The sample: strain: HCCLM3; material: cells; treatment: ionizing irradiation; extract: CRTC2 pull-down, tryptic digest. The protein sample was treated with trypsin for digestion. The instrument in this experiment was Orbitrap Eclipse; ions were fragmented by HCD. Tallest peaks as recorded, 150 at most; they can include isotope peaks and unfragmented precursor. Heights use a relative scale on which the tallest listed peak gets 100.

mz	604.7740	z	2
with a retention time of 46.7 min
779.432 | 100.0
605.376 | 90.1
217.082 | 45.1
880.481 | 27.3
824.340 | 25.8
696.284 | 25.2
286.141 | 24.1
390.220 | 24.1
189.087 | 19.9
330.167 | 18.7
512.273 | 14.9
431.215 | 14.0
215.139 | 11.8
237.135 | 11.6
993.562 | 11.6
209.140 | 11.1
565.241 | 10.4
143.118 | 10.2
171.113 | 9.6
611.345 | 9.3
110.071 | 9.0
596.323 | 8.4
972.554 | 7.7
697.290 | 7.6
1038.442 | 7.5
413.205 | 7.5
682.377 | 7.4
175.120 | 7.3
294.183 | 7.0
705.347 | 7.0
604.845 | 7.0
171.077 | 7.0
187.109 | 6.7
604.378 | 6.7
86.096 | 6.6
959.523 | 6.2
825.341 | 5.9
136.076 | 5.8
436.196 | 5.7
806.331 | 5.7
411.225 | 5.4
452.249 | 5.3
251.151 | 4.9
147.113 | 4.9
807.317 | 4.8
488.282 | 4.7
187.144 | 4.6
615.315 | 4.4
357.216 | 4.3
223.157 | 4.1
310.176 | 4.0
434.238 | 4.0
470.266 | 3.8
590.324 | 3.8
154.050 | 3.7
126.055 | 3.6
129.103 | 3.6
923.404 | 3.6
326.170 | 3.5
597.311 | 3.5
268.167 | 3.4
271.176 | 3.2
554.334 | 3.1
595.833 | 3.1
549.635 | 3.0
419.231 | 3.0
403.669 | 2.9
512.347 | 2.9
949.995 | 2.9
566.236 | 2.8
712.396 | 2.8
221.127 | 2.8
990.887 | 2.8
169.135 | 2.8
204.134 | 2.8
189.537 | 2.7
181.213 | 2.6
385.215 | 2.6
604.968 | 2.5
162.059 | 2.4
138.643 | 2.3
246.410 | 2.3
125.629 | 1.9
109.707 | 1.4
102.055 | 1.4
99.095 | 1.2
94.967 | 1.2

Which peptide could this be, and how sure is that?
GLDVQMETC[Carbamidomethyl]R
Confidence: 99%

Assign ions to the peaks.
824.340 y6, 696.284 y5, 286.141 b3, 565.241 y4, 143.118 a2, 171.113 b2, 697.290 y5 isotope, 1038.442 y8, 175.120 y1, 86.096 immonium L/I, 825.341 y6 isotope, 436.196 y3, 806.331 y6-H2O, 807.317 y6-NH3, 357.216 a4, 923.404 y7, 403.669 y6-H2O++, 385.215 b4, 102.055 immonium E